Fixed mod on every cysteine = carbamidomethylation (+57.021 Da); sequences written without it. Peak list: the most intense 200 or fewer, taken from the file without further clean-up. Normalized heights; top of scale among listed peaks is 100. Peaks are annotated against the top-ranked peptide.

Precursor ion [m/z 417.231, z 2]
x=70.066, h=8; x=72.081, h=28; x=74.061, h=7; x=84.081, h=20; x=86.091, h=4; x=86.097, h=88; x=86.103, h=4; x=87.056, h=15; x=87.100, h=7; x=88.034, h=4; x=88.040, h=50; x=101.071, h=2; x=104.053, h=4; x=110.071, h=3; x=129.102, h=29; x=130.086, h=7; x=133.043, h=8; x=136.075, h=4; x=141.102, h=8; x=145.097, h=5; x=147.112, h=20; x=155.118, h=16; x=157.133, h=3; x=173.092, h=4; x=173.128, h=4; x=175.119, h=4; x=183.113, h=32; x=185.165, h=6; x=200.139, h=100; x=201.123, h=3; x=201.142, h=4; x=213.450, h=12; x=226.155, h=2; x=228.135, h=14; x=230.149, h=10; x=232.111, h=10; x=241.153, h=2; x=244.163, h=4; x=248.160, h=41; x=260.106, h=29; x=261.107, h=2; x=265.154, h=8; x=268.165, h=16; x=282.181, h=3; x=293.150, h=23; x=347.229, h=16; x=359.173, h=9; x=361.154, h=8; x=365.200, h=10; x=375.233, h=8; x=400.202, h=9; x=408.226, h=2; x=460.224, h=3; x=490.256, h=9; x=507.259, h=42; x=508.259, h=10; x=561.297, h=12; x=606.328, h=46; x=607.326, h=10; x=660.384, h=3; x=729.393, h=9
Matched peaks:
147.112  y1 +K
248.160  y2 +T
347.229  y3 +V
507.259  y4 +C
606.328  y5 +V
228.135  b2 +NL
129.102  y1-H2O
130.086  y1-NH3
230.149  y2-H2O
87.056  a1
200.139  a2
408.226  precursor-H2O++
173.128  internal VT-CO
183.113  internal VT-H2O
201.123  internal VT
232.111  internal VC-CO
260.106  internal VC
359.173  internal VCV
361.154  internal CVT
460.224  internal VCVT
72.081  imm(V)
74.061  imm(T)
84.081  imm(K-NH3)
86.097  imm(L/I)
133.043  imm(C(cam))
87.100  imm(L/I) isotope
201.142  a2 isotope
261.107  internal VC isotope
508.259  y4 isotope
607.326  y5 isotope
Putative peptide: NLVCVTK, probability 98%
PTMs: only the fixed ones
Formula: C35H64N10O11S
Monoisotopic mass: 832.4477 Da
Intensity explained: 71%
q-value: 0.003
Protein: Histidine kinase/HSP90-like ATPase domain-containing protein (DPMN_094843, A0A9D4L5F0)
Protein's organism: Dreissena polymorpha

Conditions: Derived from Dreissena polymorpha. Proteins were cut into peptides with trypsin. Instrument used: Q Exactive.